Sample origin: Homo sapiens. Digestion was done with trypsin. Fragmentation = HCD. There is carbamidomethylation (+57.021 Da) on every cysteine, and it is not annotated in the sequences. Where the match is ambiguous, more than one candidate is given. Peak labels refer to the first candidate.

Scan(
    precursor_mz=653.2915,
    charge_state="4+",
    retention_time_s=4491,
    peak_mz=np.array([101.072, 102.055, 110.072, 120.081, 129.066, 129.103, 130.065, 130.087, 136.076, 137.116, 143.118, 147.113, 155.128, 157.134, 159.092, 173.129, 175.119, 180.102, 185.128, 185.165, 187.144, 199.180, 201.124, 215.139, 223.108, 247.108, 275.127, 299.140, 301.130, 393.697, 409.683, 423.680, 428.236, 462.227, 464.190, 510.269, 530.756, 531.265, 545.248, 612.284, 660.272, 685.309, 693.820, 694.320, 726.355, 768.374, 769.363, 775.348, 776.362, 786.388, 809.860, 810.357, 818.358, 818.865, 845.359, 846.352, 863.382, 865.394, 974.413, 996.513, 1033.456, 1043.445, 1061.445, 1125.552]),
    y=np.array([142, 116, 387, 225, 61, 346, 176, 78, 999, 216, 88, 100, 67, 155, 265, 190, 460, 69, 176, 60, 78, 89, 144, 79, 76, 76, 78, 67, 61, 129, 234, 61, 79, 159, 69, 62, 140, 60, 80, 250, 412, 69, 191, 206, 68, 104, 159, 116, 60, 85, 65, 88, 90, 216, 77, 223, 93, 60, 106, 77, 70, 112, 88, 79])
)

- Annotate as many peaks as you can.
  175.119: y1
786.388: y6
393.697: y6(2+)
462.227: y7(2+)
530.756: y8(2+)
612.284: y9(2+)
693.820: y10(2+)
775.348: y11(2+)
818.865: y12(2+)
1033.456: y15(2+)
545.248: b4
660.272: b5
846.352: b6
423.680: b6(2+)
974.413: b7
1061.445: b8
428.236: y3-18
768.374: y6-18
769.363: y6-17
685.309: y10-17(2+)
809.860: y12-18(2+)
810.357: y12-17(2+)
247.108: a2
818.358: a6
275.127: int HH
301.130: int YH
464.190: int YYH
101.072: Q immonium
110.072: H immonium
136.076: Y immonium
159.092: W immonium
694.320: y10(2+) iso1

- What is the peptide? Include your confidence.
  - (-17.03)-QYNRDWQSYYYHHPQDRDR, probability 99%

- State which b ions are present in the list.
  b4, b5, b6, b7 and b8.

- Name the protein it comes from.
  Heterogeneous nuclear ribonucleoprotein U-like protein 2 (HNRNPUL2, Q1KMD3), residues 717 to 735.

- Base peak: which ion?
  m/z 136.076: Y immonium, the immonium ion of tyrosine.

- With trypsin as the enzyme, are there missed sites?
  Yes, 2: after R4 and R17.